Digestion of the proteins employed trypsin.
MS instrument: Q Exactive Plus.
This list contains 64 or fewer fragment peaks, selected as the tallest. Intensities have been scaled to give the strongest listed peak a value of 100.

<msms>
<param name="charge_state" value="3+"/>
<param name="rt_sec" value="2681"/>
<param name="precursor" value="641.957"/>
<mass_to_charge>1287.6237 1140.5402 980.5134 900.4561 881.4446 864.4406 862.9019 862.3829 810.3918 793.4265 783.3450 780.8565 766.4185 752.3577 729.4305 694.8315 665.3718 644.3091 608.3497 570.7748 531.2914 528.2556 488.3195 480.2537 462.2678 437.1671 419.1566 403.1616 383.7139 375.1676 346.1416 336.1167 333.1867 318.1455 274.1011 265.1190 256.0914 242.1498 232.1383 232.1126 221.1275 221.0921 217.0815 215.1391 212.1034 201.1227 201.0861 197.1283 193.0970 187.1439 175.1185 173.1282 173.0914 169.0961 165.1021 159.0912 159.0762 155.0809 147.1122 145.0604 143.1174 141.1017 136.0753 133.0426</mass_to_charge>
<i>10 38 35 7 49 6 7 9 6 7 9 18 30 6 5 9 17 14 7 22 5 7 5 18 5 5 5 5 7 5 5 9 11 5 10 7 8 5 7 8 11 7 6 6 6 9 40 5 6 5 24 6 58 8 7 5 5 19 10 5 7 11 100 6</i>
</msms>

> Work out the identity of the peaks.
133.0426 = imm(C(cam)); 136.0753 = imm(Y); 159.0762 = int. TG; 173.0914 = a2; 175.1185 = y1; 193.0970 = int. YG-28; 201.0861 = b2; 217.0815 = int. DT; 221.0921 = int. YG; 232.1383 = y2; 256.0914 = int. GDT-18; 274.1011 = int. GDT; 333.1867 = y3; 336.1167 = int. YGD; 346.1416 = b3-18; 383.7139 = y7^2+; 403.1616 = b4-18; 437.1671 = int. YGDT; 480.2537 = y4; 570.7748 = y10^2+; 608.3497 = y5; 644.3091 = y11^2+; 665.3718 = y6; 694.8315 = y12^2+; 766.4185 = y7; 780.8565 = y14^2+; 862.3829 = y15^2+; 881.4446 = y8; 980.5134 = y9; 1140.5402 = y10

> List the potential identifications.
1) AEYGDTFC(+57.02)VDTGKFTGR [secure, 99%]

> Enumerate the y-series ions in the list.
y1, y2, y3, y4, y5, y6, y7, y8, y9, y10, y11, y12, y14 and y15.

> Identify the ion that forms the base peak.
The peak at m/z 136.0753 comes from imm(Y), that is, the immonium ion of tyrosine.